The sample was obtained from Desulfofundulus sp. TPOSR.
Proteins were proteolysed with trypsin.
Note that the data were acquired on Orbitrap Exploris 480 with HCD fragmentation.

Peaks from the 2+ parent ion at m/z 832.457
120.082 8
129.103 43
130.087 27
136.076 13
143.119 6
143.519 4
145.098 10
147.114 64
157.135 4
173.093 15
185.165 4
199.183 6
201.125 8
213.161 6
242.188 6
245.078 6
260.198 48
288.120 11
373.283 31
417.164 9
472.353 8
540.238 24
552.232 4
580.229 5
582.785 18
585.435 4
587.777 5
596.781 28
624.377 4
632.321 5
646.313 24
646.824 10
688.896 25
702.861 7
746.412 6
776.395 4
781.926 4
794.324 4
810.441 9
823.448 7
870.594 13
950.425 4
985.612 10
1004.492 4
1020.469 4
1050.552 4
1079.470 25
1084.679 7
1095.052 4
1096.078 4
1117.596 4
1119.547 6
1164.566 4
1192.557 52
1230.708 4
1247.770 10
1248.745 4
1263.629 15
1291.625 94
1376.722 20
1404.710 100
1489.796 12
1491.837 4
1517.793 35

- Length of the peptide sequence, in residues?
  14 residues.

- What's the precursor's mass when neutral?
  The m/z less the proton mass (1.00728), all multiplied by 2, is 1662.899 Da.

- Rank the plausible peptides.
  TADEYVDRELVLIK (99%)

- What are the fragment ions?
  - y1-H2O, 129.10
- y1-NH3, 130.09
- Y immonium, 136.08
- a2, 145.10
- y1, 147.11
- b2, 173.09
- int. LV-CO, 185.17
- int. LV, 213.16
- y2-H2O, 242.19
- int. DE, 245.08
- y2, 260.20
- b3, 288.12
- y3, 373.28
- b4, 417.16
- y4, 472.35
- b9^2+, 540.24
- a5, 552.23
- b5, 580.23
- y5, 585.44
- b10-H2O^2+, 587.78
- b10^2+, 596.78
- y10^2+, 624.38
- b11^2+, 646.31
- y11^2+, 688.90
- b12^2+, 702.86
- y12^2+, 746.41
- y13^2+, 781.93
- b7, 794.32
- parent-H2O^2+, 823.45
- b8, 950.43
- y8, 985.61
- b9, 1079.47
- y9, 1084.68
- a10, 1164.57
- b10, 1192.56
- y10-NH3, 1230.71
- a11, 1263.63
- b11, 1291.63
- a12, 1376.72
- b12, 1404.71
- a13, 1489.80
- b13, 1517.79

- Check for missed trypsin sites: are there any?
  1, namely after R8.

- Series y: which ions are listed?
  y1, y2, y3, y4, y5, y8, y9, y10, y11, y12 and y13.

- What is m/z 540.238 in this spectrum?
  m/z: 540.238 | Ion: b9^2+ | Description: the first 9 residues (TADEYVDRE), charge 2+

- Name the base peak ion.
  For m/z 1404.710, the assignment is b12: the first 12 residues (TADEYVDRELVL), charge 1+.